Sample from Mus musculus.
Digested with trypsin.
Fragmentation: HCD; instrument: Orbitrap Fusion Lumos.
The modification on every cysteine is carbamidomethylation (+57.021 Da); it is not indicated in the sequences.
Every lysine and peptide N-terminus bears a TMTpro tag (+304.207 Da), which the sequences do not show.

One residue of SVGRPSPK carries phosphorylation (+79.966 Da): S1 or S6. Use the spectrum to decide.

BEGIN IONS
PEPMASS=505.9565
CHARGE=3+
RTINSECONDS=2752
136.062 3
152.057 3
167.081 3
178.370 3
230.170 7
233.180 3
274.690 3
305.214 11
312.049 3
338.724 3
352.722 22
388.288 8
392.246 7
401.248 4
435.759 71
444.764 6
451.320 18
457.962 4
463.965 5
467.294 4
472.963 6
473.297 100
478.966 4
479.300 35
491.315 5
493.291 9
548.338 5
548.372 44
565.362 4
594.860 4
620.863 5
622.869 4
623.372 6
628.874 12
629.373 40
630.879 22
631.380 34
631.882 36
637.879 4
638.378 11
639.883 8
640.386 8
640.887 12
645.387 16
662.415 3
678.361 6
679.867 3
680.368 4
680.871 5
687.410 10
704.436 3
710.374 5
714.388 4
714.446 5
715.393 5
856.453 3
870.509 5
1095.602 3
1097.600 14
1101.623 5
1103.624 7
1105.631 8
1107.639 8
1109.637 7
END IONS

The peptide is SVGRPS(ph)PK; the site is S6. On the basis of b4++ at 352.722, b2 at 491.315 and b3 at 548.338, the site that fits is S6, not S1.

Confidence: 99%
Peak assignments:
ion	m/z
y2++	274.690
intact tag	305.214
b4++	352.722
b1	392.246
b5++	401.248
b6-H3PO4++	435.759
y1	451.320
parent-H3PO4+++	473.297
b2	491.315
b3	548.338
y2	548.372
b4-NH3	687.410
b4	704.436
y4-H3PO4	714.446
b6-H3PO4	870.509